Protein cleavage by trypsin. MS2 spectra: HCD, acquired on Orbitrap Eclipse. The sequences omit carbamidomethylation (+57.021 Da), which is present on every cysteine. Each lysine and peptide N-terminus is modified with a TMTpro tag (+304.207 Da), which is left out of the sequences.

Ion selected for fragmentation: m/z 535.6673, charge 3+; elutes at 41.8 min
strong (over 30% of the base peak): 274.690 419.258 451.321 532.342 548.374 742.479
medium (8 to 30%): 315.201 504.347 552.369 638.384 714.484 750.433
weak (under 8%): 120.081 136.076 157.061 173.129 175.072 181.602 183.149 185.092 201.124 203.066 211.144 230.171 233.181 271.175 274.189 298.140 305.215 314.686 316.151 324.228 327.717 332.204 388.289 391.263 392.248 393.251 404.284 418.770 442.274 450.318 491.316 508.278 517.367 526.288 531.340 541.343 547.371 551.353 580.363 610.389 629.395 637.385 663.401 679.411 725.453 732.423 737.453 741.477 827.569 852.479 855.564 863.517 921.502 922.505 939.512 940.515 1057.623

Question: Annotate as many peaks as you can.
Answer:
y1 +K	451.321
y2 +P	548.374
y2(2+)	274.690
y3 +D	663.401
y3(2+)	332.204
y4 +S	750.433
y5 +I	863.517
b1 +N	419.258
b2 +I	532.342
b3 +P	629.395
b4 +L	742.479
b5 +I	855.564
b7 +SD	1057.623
y4-18	732.423
b4-17	725.453
a1	391.263
a2	504.347
a4	714.484
a5	827.569
int IS-28	173.129
int SD-28	175.072
int IP-28	183.149
int IS	201.124
int SD	203.066
int IP	211.144
int ISD-18	298.140
int ISD	316.151
int IPL	324.228
int PLISD	526.288
tag ion	305.215

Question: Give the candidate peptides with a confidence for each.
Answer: NIPLISDPK
Certainty: 0.99

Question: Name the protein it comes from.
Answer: Peroxiredoxin-1 (Prdx1, P35700), residues 101 to 109.